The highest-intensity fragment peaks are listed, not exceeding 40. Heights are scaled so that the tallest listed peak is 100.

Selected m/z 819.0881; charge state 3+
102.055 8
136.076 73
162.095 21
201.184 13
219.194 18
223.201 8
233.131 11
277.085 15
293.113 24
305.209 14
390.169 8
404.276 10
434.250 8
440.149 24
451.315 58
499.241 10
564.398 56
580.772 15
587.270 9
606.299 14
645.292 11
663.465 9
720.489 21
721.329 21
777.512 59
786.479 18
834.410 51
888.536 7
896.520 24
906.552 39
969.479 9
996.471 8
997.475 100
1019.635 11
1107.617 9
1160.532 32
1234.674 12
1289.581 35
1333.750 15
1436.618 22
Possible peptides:
1. [iTRAQ8plex]-EGN[Deamidated]DLYYEM[Oxidation]IEGGVIK[iTRAQ8plex] - 98%
Mods: an iTRAQ 8-plex tag on the N-terminus, deamidation on N3, oxidation on M9 and an iTRAQ 8-plex tag on K16
Elemental formula: C95[13C]14H171N23[15N]2O36S
Calculated mass: 2454.2450 Da
Error: -1.0 ppm
Backbone bonds with an ion: 14 of 15
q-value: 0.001
Observed mass: 2454.242 Da
Order not shown by the fragments: G2-N3
Peaks accounted for:
102.055 8 Imm-E
136.076 73 Imm-Y
162.095 21 ?
201.184 13 ?
219.194 18 ?
223.201 8 ?
233.131 11 ?
277.085 15 int EM[Oxidation]
293.113 24 int YE
305.209 14 tag ion
390.169 8 int EM[Oxidation]I
404.276 10 ?
434.250 8 b1
440.149 24 int YEM[Oxidation]
451.315 58 y1
499.241 10 ?
564.398 56 y2
580.772 15 ?
587.270 9 ?
606.299 14 b3
645.292 11 ?
663.465 9 y3
720.489 21 y4
721.329 21 b4
777.512 59 y5
786.479 18 ?
834.410 51 b5
888.536 7 y6-H2O
896.520 24 ?
906.552 39 y6
969.479 9 a6
996.471 8 ?
997.475 100 b6
1019.635 11 y7
1107.617 9 ?
1160.532 32 b7
1234.674 12 ?
1289.581 35 b8
1333.750 15 ?
1436.618 22 b9

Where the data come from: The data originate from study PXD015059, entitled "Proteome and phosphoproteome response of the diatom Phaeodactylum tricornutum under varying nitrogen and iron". The sample is from Phaeodactylum tricornutum. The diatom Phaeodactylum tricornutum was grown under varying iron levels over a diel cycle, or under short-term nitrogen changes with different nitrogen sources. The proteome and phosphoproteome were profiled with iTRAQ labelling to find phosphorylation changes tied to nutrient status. Trypsin digestion, iTRAQ 8-plex labelling, fractionation, IMAC phosphopeptide enrichment for phospho runs, LC-MS/MS on LTQ Orbitrap Velos or Velos Pro. Recorded for this sample: material: cells. The peptides come from proteins digested with trypsin. MS used: LTQ Orbitrap Velos.